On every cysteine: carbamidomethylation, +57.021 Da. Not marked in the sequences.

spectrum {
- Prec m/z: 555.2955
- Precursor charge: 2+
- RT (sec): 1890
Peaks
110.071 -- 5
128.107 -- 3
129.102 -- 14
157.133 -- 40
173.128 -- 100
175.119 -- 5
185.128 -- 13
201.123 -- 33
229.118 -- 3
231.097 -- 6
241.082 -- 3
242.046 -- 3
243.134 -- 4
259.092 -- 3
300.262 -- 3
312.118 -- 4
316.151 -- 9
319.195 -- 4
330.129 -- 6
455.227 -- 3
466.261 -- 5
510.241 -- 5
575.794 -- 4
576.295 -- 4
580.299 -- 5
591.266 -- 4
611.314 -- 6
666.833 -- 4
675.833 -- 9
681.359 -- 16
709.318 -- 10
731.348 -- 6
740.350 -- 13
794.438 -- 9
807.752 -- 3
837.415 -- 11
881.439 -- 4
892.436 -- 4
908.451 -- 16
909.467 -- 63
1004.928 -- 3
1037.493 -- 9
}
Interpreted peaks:
- 173.128: a2
- 909.467: y8
- 201.123: b2
- 681.359: y6
- 129.102: y1-H2O
- 316.151: b3
- 794.438: y7
- 580.299: y5
- 466.261: y4
- 892.436: b8
- 319.195: y3
- 229.118: int DI
Candidates, best first:
#1 TVDITNFTAK - 99%
Chemical formula: C49H80N12O17
Error: +0.0 ppm
Intensity explained: 56%
Cleavages seen: 7 of 9
From protein: Microcephalin (MCPH1, Q8NEM0)
Precursor neutral mass: 1108.576 Da
Stretches of unproven order: T1-V2, A9-K10

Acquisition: Sampled organism(s): Homo sapiens. Sample conditions: material: cell lysate affinity pull-down. The protease used was trypsin. Acquisition: HCD on Q Exactive Plus.